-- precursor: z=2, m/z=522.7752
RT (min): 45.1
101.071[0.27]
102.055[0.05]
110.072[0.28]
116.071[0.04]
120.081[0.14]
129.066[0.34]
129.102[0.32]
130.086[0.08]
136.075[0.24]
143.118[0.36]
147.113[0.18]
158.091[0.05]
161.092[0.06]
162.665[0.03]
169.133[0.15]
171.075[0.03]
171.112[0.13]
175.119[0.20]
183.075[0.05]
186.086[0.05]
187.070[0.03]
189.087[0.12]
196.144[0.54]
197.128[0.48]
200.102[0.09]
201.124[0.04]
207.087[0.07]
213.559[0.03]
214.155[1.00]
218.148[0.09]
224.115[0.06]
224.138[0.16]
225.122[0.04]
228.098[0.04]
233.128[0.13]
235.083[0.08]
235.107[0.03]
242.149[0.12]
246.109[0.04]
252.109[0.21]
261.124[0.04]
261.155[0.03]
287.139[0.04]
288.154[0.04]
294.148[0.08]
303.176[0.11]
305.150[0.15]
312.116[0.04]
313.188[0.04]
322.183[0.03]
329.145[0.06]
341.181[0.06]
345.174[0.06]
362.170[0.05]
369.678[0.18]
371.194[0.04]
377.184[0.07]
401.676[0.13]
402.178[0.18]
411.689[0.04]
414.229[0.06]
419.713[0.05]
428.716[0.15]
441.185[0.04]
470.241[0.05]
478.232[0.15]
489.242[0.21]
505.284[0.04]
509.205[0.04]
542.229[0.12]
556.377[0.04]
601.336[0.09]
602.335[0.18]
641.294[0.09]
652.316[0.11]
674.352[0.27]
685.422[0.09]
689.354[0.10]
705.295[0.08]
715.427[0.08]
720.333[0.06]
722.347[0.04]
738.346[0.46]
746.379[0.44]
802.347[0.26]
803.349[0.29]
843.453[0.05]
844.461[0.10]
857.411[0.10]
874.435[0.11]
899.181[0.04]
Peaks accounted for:
y1+ +R 175.119
y2+ +Q 303.176
y4+ +GE 489.242
y5+ +L 602.335
y6+ +S 689.354
y7+ +G 746.379
y8+ +Q 874.435
b2+ +GL 171.112
y1-NH3+ 158.091
y8-NH3+ 857.411
y8-H2O++ 428.716
a2+ 143.118
Imm-Q 101.071
Imm-E 102.055
Proposed peptide: GLQGSLGEQR (high)
Modified residues: none | Chemical formula: C42H73N15O16 | Calculated mass: 1043.5360 Da | Matched intensity: 21% | Neutral mass: 1043.536 Da | Order not shown by the fragments: G1-L2, G7-E8
Further peaks fit a co-eluting peptide: QIPYTM(+15.99)M(+15.99)K/2 at m/z 522.25, with y1+ 147.113, b2+ 242.149, y2+ 294.148, y3+ 441.185, y4+ 542.229, y5+ 705.295, y6+ 802.347

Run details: The sample is from Mus musculus. The enzyme used for digestion was trypsin.